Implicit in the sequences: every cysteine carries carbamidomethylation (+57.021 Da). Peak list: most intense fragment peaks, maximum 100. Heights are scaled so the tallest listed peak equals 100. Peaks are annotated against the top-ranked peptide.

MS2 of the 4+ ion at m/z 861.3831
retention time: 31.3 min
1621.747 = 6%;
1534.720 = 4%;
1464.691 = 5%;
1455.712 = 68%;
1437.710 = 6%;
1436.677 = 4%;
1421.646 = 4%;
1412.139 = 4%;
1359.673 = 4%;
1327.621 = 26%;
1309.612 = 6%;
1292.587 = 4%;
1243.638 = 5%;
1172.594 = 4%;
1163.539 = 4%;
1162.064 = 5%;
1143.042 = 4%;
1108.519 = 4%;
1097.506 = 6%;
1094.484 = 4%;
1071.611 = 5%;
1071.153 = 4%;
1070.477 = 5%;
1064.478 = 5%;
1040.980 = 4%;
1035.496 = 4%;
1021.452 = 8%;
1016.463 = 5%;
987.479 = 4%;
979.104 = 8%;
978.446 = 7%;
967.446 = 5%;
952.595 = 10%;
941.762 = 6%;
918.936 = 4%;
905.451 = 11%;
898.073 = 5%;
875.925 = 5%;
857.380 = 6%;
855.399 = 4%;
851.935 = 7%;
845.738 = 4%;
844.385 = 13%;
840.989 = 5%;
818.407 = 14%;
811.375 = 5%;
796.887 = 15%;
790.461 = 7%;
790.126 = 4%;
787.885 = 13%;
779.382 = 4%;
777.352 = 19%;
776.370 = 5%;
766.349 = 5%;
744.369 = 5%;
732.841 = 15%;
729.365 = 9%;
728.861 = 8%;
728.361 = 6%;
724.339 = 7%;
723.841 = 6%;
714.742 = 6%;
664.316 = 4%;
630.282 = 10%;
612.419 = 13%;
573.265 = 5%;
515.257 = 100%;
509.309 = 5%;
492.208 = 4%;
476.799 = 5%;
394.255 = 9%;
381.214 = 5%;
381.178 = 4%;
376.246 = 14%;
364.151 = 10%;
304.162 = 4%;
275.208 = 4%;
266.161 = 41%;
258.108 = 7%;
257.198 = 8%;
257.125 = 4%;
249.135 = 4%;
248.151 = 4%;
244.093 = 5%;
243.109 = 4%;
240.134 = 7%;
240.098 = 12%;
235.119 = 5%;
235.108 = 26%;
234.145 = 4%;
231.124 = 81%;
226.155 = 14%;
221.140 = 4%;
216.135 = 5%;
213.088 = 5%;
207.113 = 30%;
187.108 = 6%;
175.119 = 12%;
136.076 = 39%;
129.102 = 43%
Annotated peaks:
| m/z | ion |
|---|---|
| 175.119 | y(1) |
| 304.162 | y(2) |
| 515.257 | y(4) |
| 630.282 | y(5) |
| 777.352 | y(6) |
| 905.451 | y(7) |
| 1163.539 | y(9) |
| 1292.587 | y(10) |
| 1421.646 | y(11) |
| 1534.720 | y(12) |
| 1621.747 | y(13) |
| 811.375 | y(13)(2+) |
| 918.936 | y(15)(2+) |
| 1097.506 | y(18)(2+) |
| 1412.139 | y(23)(2+) |
| 941.762 | y(23)(3+) |
| 235.108 | b(2) |
| 364.151 | b(3) |
| 492.208 | b(4) |
| 573.265 | y(9)-H2O(2+) |
| 967.446 | y(16)-NH3(2+) |
| 207.113 | a(2) |
| 136.076 | imm Y |
Rank 1: YAEQQNEEEKNENSKSLEEEEKFDPNER
Probability correct: 99%
PTMs: none
Formula: C142H216N40O60
Theoretical neutral mass: 3441.5080 Da
Mass error: -1.4 ppm
Cleavages seen: 17 of 27
Protein match: ATP-dependent RNA helicase DHX29 (DHX29, Q7Z478)

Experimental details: Organism of origin: Homo sapiens. Recorded for this sample: clinical group: histologically normal; time: fetal; material: ovary; extract: basic reversed-phase peptide fractionation; method: basic reversed-phase fractionation, LTQ Orbitrap Elite; fraction: 04. Proteolytic enzyme: trypsin. Fragmentation was carried out by HCD.